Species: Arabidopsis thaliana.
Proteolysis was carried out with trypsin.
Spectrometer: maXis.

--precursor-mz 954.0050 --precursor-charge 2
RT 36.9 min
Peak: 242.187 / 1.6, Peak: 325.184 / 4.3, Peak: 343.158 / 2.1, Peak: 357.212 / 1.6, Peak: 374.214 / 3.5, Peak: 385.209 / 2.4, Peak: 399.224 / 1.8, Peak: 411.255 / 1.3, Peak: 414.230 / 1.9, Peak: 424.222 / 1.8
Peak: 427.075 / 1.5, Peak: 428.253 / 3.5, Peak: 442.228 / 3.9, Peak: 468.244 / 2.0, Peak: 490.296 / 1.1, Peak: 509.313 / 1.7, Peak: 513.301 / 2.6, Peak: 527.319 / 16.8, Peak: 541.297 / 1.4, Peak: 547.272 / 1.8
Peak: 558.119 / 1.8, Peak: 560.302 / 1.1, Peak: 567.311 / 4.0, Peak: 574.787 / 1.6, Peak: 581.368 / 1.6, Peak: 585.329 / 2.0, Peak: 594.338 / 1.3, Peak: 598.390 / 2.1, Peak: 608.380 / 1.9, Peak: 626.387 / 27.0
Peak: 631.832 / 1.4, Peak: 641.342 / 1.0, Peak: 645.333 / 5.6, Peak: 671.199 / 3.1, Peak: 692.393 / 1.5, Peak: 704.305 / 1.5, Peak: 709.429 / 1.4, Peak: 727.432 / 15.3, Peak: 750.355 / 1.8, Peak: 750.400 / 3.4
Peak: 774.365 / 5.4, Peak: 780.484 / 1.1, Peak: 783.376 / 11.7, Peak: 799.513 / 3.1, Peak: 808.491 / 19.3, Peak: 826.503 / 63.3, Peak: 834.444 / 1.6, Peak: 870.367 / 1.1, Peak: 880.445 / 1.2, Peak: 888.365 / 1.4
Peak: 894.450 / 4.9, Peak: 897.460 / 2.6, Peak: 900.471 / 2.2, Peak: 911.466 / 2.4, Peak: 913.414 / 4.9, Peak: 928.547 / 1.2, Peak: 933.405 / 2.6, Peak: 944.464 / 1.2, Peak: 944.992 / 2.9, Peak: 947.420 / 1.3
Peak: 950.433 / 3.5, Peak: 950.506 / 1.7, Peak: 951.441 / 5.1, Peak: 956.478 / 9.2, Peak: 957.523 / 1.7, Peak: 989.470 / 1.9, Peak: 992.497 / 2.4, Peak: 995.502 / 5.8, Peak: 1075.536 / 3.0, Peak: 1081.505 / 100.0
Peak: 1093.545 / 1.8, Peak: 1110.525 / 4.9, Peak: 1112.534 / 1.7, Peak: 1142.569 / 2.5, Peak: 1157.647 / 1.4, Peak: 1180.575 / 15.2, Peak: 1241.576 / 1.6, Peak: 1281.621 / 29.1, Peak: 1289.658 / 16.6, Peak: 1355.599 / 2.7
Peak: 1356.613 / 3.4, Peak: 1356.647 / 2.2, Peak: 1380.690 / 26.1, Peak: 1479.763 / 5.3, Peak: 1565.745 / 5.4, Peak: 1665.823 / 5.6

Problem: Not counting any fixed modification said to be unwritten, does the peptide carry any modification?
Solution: None to report.

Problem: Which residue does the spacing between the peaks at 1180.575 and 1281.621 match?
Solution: The gap amounts to 101.046; the matching residue is threonine (T) at residue mass 101.048.

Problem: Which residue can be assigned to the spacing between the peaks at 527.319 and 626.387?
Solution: Here the gap is 99.068, a match for valine (V) with its residue mass of 99.068.

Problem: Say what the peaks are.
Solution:
- y9, 1081.505
- b8, 826.503
- y11, 1281.621
- b6, 626.387
- y12, 1380.690
- b8-H2O, 808.491
- b5, 527.319
- b7, 727.432
- y10, 1180.575
- y15, 1665.823
- y13, 1479.763
- y7, 913.414
- y3, 374.214
- b4, 428.253
- p-H2O++, 944.992
- y16++, 897.460
- internal-DAVV, 385.209
- a6, 598.390
- b6-H2O, 608.380
- y6, 750.355
- b5-H2O, 509.313
- b2, 242.187
- b3, 357.212
- b7-H2O, 709.429
- b11, 1157.647

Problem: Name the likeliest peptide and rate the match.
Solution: IKDAVVTVPAYFNDAQR - 0.99

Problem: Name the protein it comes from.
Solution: Heat shock 70 kDa protein BIP1 (BIP1, Q9LKR3), residues 171 to 187 (not unique: other genes encoding it, 4).

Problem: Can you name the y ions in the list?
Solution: y3, y6, y7, y9, y10, y11, y12, y13, y15 and y16.

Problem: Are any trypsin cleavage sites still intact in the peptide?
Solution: Missed after K2; count 1.